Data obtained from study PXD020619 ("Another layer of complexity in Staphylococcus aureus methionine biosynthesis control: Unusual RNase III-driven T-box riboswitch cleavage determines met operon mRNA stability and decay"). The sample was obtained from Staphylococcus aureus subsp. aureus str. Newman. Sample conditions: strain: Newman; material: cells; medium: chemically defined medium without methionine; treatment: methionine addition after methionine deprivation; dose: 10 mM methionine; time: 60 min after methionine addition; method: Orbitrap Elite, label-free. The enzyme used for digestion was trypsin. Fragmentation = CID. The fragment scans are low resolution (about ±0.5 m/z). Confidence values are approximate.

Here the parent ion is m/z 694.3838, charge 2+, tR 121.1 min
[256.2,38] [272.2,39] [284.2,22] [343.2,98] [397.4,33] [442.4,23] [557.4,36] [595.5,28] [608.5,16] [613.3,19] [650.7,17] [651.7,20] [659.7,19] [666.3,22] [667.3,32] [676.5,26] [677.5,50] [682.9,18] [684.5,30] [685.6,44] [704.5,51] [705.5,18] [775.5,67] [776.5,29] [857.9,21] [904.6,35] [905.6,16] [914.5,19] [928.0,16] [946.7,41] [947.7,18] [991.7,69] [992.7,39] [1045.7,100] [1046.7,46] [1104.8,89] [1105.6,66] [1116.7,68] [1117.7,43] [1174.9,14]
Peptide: (cam)-LLLSEAFDVAPR
Match probability: 0.65
Lower-ranked matches: another sequence or form (0.35)
Neutral mass: 1386.753 Da
Matched peaks: 256.2 = a2, 272.2 = y2, 284.2 = b2, 343.2 = y3, 397.4 = b3, 442.4 = y4, 557.4 = y5, 595.5 = b5-H2O, 613.3 = b5, 684.5 = b6, 685.6 = precursor-H2O²⁺, 704.5 = y6, 705.5 = y6 iso1, 775.5 = y7, 776.5 = y7 iso1, 904.6 = y8, 905.6 = y8 iso1, 946.7 = b8, 947.7 = b8 iso1, 991.7 = y9, 992.7 = y9 iso1, 1045.7 = b9, 1046.7 = b9 iso1, 1104.8 = y10, 1105.6 = y10 iso1, 1116.7 = b10, 1117.7 = b10 iso1